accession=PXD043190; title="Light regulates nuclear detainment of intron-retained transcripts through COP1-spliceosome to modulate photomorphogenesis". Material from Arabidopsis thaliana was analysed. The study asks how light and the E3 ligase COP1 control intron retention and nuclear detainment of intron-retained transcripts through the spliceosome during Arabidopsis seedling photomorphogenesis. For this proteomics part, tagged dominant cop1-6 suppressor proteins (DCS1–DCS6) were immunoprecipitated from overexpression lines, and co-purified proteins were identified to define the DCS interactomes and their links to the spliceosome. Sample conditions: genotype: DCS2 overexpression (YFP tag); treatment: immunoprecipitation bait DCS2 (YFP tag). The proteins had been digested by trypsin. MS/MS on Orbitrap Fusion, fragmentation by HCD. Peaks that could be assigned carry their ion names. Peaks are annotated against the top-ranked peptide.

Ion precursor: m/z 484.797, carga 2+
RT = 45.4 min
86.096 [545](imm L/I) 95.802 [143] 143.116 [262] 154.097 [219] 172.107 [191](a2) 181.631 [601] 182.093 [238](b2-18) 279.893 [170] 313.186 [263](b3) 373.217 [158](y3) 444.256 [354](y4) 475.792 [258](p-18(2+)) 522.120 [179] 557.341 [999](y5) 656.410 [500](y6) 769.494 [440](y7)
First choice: QALVLAPTR (0.99)
Modifications: none; Formula: C43H77N13O12; Theoretical neutral mass: 967.5815 Da; Share of listed intensity explained: 71%; Bond coverage: 5 of 8; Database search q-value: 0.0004; Observed mass: 967.579 Da; Termini: one end was not made by the enzyme; Residues whose order the peaks leave open: Q1-A2, P7-R9